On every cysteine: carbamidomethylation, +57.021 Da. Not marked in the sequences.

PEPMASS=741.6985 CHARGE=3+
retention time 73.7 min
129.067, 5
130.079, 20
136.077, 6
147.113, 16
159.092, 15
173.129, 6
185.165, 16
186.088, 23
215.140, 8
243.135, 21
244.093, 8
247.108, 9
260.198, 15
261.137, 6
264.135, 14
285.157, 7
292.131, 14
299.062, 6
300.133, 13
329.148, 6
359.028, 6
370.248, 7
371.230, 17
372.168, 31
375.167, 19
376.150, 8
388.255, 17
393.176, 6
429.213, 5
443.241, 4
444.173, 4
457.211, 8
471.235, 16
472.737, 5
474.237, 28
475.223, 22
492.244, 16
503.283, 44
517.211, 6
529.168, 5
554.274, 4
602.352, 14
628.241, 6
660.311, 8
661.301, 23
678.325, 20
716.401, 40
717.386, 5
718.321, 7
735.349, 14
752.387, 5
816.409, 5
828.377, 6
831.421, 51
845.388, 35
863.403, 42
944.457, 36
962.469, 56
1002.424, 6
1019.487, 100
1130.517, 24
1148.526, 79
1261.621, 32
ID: QYTVWGQVIEGMDNVDQIK [0.99]
PTMs: none | Formula: C98H151N25O32S | Cleavages seen: 17 of 18 | Source protein: Peptidyl-prolyl cis-trans isomerase (BruAb1_1099, Q57D44) | Neutral mass: 2222.074 Da | Residues the ladder does not order: Q1-Y2
Annotated peaks:
y9 1019.487
y10 1148.526
b8 962.469
y7 831.421
y4 503.283
b7 863.403
y6 716.401
b8-H2O 944.457
b7-H2O 845.388
b11 1261.621
internal WGQ 372.168
b4-H2O 474.237
y10-H2O 1130.517
internal GQ 186.088
b5-NH3 661.301
b4-NH3 475.223
y4-H2O++ 243.135
b5 678.325
b3-H2O 375.167
y3-NH3 371.230
y3 388.255
b4 492.244
internal VWGQ 471.235
y1 147.113
immonium W 159.092
y2 260.198
b2 292.131
a2 264.135
y5 602.352
b6 735.349
b3-NH3 376.150
internal DQ 244.093
b5-H2O 660.311
b6-NH3 718.321
internal GQV 285.157
y3-H2O 370.248
internal DNV 329.148
b3 393.176
immonium Y 136.077
y8-H2O++ 472.737
internal DNVD 444.173

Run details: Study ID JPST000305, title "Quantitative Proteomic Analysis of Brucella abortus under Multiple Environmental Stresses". The sample was obtained from Brucella abortus. Sample conditions: strain: 104-M; material: cells. Cleavage enzyme: trypsin. Tandem mass spectra were obtained on Q Exactive.